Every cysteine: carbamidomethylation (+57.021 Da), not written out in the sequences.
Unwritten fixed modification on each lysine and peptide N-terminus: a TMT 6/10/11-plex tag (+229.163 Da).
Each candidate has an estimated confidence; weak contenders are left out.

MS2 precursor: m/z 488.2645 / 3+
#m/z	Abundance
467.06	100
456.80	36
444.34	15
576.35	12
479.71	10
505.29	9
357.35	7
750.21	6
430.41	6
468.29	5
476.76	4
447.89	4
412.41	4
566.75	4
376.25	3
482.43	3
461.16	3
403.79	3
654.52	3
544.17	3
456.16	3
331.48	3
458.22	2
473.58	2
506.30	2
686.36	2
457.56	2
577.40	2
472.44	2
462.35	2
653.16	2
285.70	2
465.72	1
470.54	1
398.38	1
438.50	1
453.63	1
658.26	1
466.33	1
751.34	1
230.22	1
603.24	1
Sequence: MELM[+15.9949]HAEK
Confidence: 0.90
Lower-ranked matches: M[+15.9949]ELMHAEK (prob. 0.10)
Modifications: oxidation on M4
Theoretical neutral mass: 1461.7726 Da
Share of listed intensity explained: 26%
Protein match: U3 small nucleolar RNA-associated protein 6 homolog (UTP6, Q9NYH9)
Residues: 185-192
What each peak is (first sequence): y1 at 376.25, y2 at 505.29, y3 at 576.35, y4^2 at 357.35, b4 at 750.21, b5^2 at 444.34, b6^2 at 479.71, b7^2 at 544.17, parent-18^3 at 482.43, y2+i at 506.30, y3+i at 577.40, b4+i at 751.34

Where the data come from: Source organism: Homo sapiens. Sample conditions: run type: fraction series; material: hiPSC-derived pancreatic endocrine cells and adult pancreatic islets (mixed in TMT pool); extract: basic pH reversed-phase peptide fraction. Peptides were generated by digestion with trypsin. Instrument = Orbitrap Fusion; fragmentation = CID. Fragments were measured at unit resolution, so match them within 0.5 m/z.